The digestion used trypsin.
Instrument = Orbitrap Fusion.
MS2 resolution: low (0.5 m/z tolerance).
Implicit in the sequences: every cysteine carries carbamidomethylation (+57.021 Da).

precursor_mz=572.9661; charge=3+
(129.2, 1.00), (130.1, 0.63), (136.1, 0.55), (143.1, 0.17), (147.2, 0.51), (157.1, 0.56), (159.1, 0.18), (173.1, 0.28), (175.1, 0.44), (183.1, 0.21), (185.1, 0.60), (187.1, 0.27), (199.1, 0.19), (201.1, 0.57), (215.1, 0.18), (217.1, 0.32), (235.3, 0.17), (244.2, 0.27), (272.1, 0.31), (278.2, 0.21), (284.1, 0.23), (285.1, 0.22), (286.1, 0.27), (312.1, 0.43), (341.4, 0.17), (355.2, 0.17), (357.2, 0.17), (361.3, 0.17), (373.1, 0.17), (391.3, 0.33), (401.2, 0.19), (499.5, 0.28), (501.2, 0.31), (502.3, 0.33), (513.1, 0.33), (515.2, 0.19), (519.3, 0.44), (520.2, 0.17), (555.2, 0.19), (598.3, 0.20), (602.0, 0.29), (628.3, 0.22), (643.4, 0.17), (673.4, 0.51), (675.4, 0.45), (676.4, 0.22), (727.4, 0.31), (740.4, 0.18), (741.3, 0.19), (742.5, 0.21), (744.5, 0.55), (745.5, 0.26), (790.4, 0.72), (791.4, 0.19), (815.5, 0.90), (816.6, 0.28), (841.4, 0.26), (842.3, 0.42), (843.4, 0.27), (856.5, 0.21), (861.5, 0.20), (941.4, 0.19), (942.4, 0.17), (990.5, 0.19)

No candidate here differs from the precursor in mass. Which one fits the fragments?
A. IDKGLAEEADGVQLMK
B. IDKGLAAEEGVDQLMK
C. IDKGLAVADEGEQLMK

A; IDKGLAEEADGVQLMK.

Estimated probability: 99%
Identified fragments: 129.2 is y1-18; 147.2 is y1; 201.1 is a2; 278.2 is y2; 357.2 is b3; 391.3 is y3; 519.3 is y4; 520.2 is y4 iso1; 598.3 is b6; 675.4 is y6; 676.4 is y6 iso1; 727.4 is b7; 790.4 is y7; 791.4 is y7 iso1; 856.5 is b8; 861.5 is y8; 990.5 is y9